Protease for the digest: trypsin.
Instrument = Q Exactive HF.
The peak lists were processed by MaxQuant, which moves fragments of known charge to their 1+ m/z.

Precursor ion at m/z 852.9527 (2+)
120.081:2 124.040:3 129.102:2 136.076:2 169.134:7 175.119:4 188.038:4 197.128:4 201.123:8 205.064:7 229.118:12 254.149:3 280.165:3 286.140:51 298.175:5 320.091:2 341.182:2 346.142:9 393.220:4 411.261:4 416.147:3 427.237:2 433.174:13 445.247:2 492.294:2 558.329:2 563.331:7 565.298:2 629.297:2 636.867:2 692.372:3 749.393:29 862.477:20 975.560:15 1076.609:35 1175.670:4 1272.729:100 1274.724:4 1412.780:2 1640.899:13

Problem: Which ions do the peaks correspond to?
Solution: immonium F (120.081); int(PV-CO) (169.134); y1 (175.119); int(PV) (197.128); a2 (201.123); int(GM(ox)) (205.064); b2 (229.118); int(PVT-H2O) (280.165); b3 (286.140); int(PVT) (298.175); y3 (393.220); int(PVTL) (411.261); b4 (433.174); y4 (492.294); y5 (563.331); b6-CH4SO (565.298); b6 (629.297); y12^2 (636.867); y6 (692.372); y7 (749.393); y8 (862.477); y9 (975.560); y10 (1076.609); y11 (1175.670); y12 (1272.729); y14-CH4SO (1412.780)

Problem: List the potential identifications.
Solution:
1. DLGM(ox)PVTLIGEAVFAR: 0.99

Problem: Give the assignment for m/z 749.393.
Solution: The ion at m/z 749.393 is y7, corresponding to the last 7 residues (GEAVFAR), charge 1+.

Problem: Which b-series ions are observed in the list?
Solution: b2, b3, b4 and b6.

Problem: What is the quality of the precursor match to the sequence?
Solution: With a calculated m/z of 852.9531, the error comes to -0.5 ppm.

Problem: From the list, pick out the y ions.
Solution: y1, y3, y4, y5, y6, y7, y8, y9, y10, y11 and y12.